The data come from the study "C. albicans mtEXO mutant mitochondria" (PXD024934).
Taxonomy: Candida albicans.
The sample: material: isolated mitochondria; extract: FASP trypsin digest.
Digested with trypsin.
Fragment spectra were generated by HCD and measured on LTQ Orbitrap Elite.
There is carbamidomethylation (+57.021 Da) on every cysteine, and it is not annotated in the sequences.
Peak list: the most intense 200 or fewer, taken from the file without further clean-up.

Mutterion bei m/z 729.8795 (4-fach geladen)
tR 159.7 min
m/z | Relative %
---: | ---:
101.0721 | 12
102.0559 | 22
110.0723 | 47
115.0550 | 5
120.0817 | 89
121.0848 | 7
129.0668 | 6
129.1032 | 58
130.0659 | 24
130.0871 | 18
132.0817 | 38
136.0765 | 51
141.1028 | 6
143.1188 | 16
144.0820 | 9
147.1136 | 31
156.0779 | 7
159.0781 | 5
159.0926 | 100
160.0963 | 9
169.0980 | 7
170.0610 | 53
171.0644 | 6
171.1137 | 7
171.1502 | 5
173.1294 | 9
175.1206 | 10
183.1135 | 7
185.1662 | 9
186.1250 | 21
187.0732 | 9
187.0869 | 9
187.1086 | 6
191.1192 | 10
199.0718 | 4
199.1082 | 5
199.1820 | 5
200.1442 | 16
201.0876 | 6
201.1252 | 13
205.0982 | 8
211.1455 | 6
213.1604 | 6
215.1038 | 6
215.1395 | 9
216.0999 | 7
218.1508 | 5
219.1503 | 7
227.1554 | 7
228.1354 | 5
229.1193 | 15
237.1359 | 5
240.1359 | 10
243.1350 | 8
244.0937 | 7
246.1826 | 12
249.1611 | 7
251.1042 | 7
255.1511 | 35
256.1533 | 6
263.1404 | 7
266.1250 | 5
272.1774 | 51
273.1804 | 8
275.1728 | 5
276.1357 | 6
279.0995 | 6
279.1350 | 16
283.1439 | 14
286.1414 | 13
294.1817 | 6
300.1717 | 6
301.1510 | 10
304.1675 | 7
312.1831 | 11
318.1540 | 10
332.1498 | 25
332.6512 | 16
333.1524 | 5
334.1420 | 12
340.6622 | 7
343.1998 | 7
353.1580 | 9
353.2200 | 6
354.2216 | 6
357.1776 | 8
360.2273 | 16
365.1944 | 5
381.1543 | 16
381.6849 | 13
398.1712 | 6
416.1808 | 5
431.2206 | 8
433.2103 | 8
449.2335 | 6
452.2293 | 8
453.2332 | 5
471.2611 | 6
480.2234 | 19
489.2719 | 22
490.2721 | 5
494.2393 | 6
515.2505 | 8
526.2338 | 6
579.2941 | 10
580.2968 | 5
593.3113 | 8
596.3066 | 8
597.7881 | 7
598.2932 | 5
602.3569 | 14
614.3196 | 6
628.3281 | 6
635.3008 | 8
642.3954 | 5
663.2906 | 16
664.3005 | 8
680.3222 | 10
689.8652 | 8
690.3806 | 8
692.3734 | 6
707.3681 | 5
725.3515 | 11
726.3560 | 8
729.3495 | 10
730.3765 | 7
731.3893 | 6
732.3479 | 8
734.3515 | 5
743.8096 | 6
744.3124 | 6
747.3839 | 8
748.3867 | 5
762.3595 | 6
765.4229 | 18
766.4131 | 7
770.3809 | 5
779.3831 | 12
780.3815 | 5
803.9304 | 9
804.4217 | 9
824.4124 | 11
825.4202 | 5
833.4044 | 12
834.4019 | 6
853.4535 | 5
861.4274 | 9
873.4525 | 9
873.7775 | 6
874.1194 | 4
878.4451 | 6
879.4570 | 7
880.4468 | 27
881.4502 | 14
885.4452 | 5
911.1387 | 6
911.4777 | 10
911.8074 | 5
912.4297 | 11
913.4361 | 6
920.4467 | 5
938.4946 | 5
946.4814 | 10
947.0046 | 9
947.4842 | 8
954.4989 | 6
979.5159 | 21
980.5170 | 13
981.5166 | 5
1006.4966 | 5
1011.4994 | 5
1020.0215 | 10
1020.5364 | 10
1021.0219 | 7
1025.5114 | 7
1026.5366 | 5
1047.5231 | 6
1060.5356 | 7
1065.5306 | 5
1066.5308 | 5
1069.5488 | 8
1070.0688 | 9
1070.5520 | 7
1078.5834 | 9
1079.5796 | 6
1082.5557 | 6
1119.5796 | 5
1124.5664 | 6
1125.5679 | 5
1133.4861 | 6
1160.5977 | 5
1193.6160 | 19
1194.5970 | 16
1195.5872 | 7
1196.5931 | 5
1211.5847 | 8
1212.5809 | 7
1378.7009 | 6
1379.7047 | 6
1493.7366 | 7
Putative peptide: WLDGAHVVFGEVLDGKDVVDYIENVK
Estimated probability: 0.99
Chemical formula: C134H202N32O41 | Calculated mass: 2915.4705 Da | Error: +6.3 ppm | Share of listed intensity explained: 51% | Bonds covered: 20 of 25 | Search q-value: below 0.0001 | Source protein: Peptidyl-prolyl cis-trans isomerase (CYP5, A0A1D8PKL0) | Observed mass: 2915.489 Da
Annotation: 159.0926 (imm. W) | 120.0817 (imm. F) | 129.1032 (y1-H2O) | 136.0765 (imm. Y) | 272.1774 (a2) | 110.0723 (imm. H) | 147.1136 (y1) | 880.4468 (y7) | 489.2719 (y4) | 102.0559 (imm. E) | 186.1250 (int. GK) | 979.5159 (y8) | 1193.6160 (y10) | 130.0871 (y1-NH3) | 765.4229 (y6) | 360.2273 (y3) | 381.1543 (int. DGAH) | 229.1193 (int. LD) | 881.4502 (y7+i) | 602.3569 (y5) | 201.1252 (int. LD-CO) | 980.5170 (y8+i) | 286.1414 (int. LDG) | 101.0721 (int. GA-CO) | 334.1420 (int. FGE) | 779.3831 (b7) | 246.1826 (y2) | 680.3222 (b6) | 946.4814 (y17²⁺) | 301.1510 (int. DGK) | 1020.0215 (y18²⁺) | 160.0963 (imm. W+i) | 185.1662 (int. VL-CO) | 215.1395 (int. IE-CO) | 803.9304 (y14²⁺) | 1078.5834 (y9) | 187.0732 (int. GE) | 357.1776 (int. IEN) | 433.2103 (int. VFGE) | 1069.5488 (y19²⁺) | 747.3839 (y13²⁺) | 243.1350 (int. IE) | 1211.5847 (b11) | 205.0982 (int. FG) | 273.1804 (a2+i) | 689.8652 (y12²⁺) | 244.0937 (int. EN) | 1025.5114 (b9) | 1493.7366 (y13) | 1212.5809 (b11+i) | 340.6622 (b6²⁺) | 343.1998 (y3-NH3) | 121.0848 (imm. F+i) | 304.1675 (int. VFG) | 1060.5356 (y19-H2O²⁺) | 216.0999 (int. EN-CO) | 251.1042 (int. DY-CO) | 1079.5796 (y9+i) | 215.1038 (int. DV) | 129.0668 (int. GA) | 187.1086 (int. DV-CO) | 878.4451 (b8) | 1082.5557 (b10) | 279.0995 (int. DY) | 300.1717 (b2) | 213.1604 (int. VL) | 471.2611 (y4-H2O) | 266.1250 (int. GAH) | 490.2721 (y4+i) | 1011.4994 (y18-NH3²⁺) | 981.5166 (y8+2i) | 365.1944 (int. GAHV) | 416.1808 (int. DGKD) | 237.1359 (int. HV) | 159.0781 (int. GE-CO) | 853.4535 (y15²⁺) | 780.3815 (b7+i)